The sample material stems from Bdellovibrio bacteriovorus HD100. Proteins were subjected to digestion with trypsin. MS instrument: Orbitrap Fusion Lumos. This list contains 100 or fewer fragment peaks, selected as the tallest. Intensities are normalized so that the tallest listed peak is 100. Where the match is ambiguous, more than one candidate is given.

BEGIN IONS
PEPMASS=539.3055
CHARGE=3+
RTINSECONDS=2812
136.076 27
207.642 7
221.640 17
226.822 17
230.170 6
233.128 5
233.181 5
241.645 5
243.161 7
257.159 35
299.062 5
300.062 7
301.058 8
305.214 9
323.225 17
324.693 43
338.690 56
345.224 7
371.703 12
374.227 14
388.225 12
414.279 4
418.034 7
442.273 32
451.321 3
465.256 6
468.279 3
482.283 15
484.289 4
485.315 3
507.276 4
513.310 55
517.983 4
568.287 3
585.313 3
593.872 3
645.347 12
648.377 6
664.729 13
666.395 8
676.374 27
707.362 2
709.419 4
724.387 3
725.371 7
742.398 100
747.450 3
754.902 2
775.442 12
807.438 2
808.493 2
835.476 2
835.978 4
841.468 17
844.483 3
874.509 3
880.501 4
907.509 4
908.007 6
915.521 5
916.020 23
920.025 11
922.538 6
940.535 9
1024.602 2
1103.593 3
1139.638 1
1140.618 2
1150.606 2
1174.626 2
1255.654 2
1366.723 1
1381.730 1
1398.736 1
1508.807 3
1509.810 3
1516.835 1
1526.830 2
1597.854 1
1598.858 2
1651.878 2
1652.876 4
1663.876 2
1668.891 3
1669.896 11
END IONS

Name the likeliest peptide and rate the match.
{"[TMTpro]-HAYVVPYHGLR": 0.99}

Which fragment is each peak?
345.224  y3
482.283  y4
241.645  y4^2
645.347  y5
742.398  y6
371.703  y6^2
841.468  y7
940.535  y8
1103.593  y9
1174.626  y10
442.273  b1
221.640  b1^2
513.310  b2
257.159  b2^2
676.374  b3
338.690  b3^2
775.442  b4
388.225  b4^2
874.509  b5
465.256  y4-17
725.371  y6-17
414.279  a1
485.315  a2
648.377  a3
747.450  a4
568.287  int PYHGL
136.076  Imm-Y
305.214  cleaved tag

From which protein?
UDP-3-O-acyl-N-acetylglucosamine deacetylase (lpxC, Q6MKC0), residues 143 to 153.

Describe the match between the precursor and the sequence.
Since the calculated m/z is 539.3058, the error works out to -0.5 ppm.

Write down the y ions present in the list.
y3, y4, y5, y6, y7, y8, y9 and y10.